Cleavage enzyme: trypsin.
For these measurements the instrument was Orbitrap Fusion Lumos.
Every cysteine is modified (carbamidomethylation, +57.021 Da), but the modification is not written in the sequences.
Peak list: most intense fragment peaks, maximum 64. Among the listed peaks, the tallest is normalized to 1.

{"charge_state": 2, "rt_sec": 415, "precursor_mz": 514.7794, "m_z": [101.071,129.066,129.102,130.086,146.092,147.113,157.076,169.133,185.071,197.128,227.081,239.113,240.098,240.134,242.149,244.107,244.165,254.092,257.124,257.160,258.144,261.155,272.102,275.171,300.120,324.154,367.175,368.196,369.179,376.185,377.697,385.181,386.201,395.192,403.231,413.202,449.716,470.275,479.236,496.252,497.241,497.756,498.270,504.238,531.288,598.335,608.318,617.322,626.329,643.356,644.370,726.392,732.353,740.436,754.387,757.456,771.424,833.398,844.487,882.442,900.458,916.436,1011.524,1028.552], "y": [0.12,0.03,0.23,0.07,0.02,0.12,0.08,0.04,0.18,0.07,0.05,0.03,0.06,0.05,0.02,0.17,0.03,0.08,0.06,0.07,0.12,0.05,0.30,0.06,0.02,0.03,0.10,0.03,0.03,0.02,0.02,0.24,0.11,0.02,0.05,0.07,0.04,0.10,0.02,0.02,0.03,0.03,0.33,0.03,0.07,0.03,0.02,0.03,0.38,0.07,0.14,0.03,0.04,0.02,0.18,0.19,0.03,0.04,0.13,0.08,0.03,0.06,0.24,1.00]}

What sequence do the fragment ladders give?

The precursor sits at m/z 514.7794 with charge 2+, so the neutral mass is 1027.544 Da.

y series, read from the C-terminus, beginning at water plus a proton (19.018):
y1 147.113: +128.095 = K
y2 275.171: +128.058 = Q
y3 403.231: +128.060 = Q
y4 531.288: +128.057 = Q
The gap from the last y ion to the whole peptide (MH+) is 497.26, which corresponds to a gap of unknown composition

b ions: N-terminus first, starting mass one proton (1.007):
b2 242.149: +241.142 = a gap that could be L/I + Q
b4 498.270: +256.121 = possibly Q + Q
b5 626.329: +128.059 = Q
b6 754.387: +128.058 = Q
b7 882.442: +128.055 = Q
Between the last b ion and the whole peptide (MH+ - H2O): 128.10 = K

Together the steps give <241.142><256.121>QQQK, with each open stretch written as its mass.

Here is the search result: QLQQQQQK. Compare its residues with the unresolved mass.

241.142 = QL (calculated 241.143)
256.121 = QQ (calculated 256.117)
Peptide mass: 1027.541 Da (calculated).

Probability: 0.95
Interpreted peaks:
ion	m/z
a1	101.071
y1-H2O	129.102
y1-NH3	130.086
y1	147.113
b2	242.149
y2-H2O	257.160
y2-NH3	258.144
y2	275.171
internal-QQQ	385.181
y3-NH3	386.201
y3	403.231
a4	470.275
b4	498.270
y4	531.288
a5	598.335
b5-H2O	608.318
b5	626.329
a6	726.392
b6	754.387
b7	882.442
p	1028.552